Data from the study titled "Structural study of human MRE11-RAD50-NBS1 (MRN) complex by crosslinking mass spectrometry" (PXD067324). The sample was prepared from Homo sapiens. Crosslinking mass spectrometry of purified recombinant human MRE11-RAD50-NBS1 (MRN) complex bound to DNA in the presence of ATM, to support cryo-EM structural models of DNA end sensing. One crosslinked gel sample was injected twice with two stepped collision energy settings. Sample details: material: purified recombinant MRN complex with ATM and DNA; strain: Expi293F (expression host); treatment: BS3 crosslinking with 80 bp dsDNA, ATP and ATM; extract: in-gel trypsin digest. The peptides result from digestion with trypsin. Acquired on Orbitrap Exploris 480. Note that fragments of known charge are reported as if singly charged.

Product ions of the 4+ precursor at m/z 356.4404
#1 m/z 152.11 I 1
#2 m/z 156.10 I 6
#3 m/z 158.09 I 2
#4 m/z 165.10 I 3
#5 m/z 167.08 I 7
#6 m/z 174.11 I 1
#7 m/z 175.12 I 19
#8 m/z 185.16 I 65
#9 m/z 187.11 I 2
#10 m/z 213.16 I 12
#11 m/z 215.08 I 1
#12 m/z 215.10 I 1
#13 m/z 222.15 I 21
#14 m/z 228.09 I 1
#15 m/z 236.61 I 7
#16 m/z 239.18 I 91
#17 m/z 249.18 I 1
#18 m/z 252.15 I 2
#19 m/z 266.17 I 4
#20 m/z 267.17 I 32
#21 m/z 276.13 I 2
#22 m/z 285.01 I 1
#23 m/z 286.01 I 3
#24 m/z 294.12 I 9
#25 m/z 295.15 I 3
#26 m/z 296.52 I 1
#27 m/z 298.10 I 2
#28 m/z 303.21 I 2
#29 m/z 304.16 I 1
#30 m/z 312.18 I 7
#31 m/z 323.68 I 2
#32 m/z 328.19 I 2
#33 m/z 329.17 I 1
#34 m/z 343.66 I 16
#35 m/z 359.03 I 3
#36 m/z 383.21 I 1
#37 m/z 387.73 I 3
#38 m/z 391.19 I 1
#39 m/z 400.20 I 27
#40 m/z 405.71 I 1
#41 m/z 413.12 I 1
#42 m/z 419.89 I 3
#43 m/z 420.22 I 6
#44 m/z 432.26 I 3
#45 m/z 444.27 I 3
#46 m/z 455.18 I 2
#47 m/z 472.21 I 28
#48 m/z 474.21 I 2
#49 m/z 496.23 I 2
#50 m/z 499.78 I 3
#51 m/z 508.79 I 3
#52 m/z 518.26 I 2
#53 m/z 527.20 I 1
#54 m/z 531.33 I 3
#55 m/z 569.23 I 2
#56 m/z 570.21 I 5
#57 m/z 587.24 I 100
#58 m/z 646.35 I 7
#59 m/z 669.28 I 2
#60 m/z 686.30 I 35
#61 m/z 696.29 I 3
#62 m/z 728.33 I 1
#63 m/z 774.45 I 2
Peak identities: y_2²⁺ = 152.11; y_4²⁺ = 266.17; b_2 = 276.13; y_7³⁺ = 296.52; y_2 = 303.21; y_5²⁺ = 323.68; y_9³⁺ = 383.21; y_6²⁺ = 387.73; y_3 = 432.26; y_7²⁺ = 444.27; y_8-H2O²⁺ = 499.78; y_8²⁺ = 508.79; y_4 = 531.33; y_5 = 646.35; y_6 = 774.45
Possible peptides:
* FQMELKDVERK, probability 90%
Calculated mass: 1421.7337 Da; Share of listed intensity explained: 6%; Species: Homo sapiens